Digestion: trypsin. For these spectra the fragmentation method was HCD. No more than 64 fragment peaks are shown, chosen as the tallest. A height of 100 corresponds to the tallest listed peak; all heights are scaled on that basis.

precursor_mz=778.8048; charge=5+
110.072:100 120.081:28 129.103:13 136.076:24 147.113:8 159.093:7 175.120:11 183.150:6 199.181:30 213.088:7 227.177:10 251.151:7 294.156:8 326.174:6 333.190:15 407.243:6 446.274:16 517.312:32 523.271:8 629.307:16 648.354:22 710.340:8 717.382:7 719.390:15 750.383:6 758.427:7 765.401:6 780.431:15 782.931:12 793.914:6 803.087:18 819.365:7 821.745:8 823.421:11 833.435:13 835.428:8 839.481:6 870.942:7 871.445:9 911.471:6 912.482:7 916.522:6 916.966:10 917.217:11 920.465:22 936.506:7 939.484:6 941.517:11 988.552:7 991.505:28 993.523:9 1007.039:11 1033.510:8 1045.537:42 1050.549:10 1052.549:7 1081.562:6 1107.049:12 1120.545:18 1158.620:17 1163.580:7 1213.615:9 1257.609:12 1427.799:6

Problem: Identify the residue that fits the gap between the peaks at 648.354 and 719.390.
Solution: They sit 71.036 apart, and that matches alanine (A) (residue mass 71.037).

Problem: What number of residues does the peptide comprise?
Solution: Residues: 36.

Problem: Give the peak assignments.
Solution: 110.072 -> Imm-H; 1045.537 -> b9; 517.312 -> y5; 199.181 -> a2; 120.081 -> Imm-F; 991.505 -> y10; 136.076 -> Imm-Y; 920.465 -> y9; 648.354 -> y6; 1120.545 -> y11; 803.087 -> b22+++; 1158.620 -> b10; 629.307 -> y12++; 446.274 -> y4; 333.190 -> y3; 719.390 -> y7; 833.435 -> y8; 1107.049 -> y21++; 782.931 -> b14++; 1257.609 -> y12; 941.517 -> b17++; 175.120 -> y1; 1007.039 -> b18++; 227.177 -> b2; 871.445 -> y17++ isotope; 294.156 -> internal GVH; 1033.510 -> y20++; 523.271 -> b9++; 821.745 -> y23+++; 835.428 -> y16++; 213.088 -> internal PD; 758.427 -> b6; 1163.580 -> y22++; 251.151 -> internal HI; 870.942 -> y17++; 717.382 -> b19+++; 1081.562 -> b30+++; 1427.799 -> b13; 407.243 -> internal LGVH; 911.471 -> y26+++; 839.481 -> b15++

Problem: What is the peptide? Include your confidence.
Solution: LIYRPDTGEILGVHIFGMHAADLIHEASNAMALGTR [99%]

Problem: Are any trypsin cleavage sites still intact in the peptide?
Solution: No missed cleavages.

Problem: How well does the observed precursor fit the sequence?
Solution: m/z calculated: 778.8026. Resulting error: +2.8 ppm.

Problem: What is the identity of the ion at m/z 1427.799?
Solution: Peak at m/z 1427.799, assigned b13: the first 13 residues (LIYRPDTGEILGV), charge 1+.